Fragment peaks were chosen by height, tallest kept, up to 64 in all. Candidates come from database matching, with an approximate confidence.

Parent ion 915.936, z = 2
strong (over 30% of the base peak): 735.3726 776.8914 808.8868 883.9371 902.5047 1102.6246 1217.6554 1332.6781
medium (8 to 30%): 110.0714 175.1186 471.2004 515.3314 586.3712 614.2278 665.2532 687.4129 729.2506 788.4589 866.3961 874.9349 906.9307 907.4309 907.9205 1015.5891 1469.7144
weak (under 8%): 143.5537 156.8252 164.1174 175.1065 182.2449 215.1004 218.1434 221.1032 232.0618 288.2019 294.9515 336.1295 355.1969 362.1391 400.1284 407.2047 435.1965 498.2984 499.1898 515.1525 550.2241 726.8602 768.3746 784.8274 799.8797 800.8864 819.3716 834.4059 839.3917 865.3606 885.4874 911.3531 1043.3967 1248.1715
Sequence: VDM(+15.99)HDDSLNTTANLIR (0.99)
Modifications: oxidation on M3 | Matched intensity: 88% | Species: Homo sapiens | Order not fixed by the main ion series: N13-L14
What each peak is:
H immonium	110.07
y1	175.12
b2	215.10
y2	288.20
b3	362.14
int DM(+15.99)H	400.13
b4-CH4SO	435.20
a4	471.20
y4-NH3	498.30
b4	499.19
int DM(+15.99)HD	515.15
y4	515.33
b5-CH4SO	550.22
y5	586.37
b5	614.23
b6-CH4SO	665.25
y6	687.41
y13-NH3++	726.86
b6	729.25
y13++	735.37
y14-CH4SO++	776.89
y7	788.46
y14-H2O++	799.88
y14++	808.89
y15-CH4SO++	834.41
y15++	866.40
p-CH4SO++	883.94
y8-NH3	885.49
y8	902.50
p-H2O++	906.93
p-NH3++	907.43
b8-H2O	911.35
y9	1015.59
b9	1043.40
y10	1102.62
y11	1217.66
y12	1332.68
y13	1469.71

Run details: Taxonomy: Homo sapiens. The protein sample was treated with trypsin for digestion. Note that fragmentation was by HCD.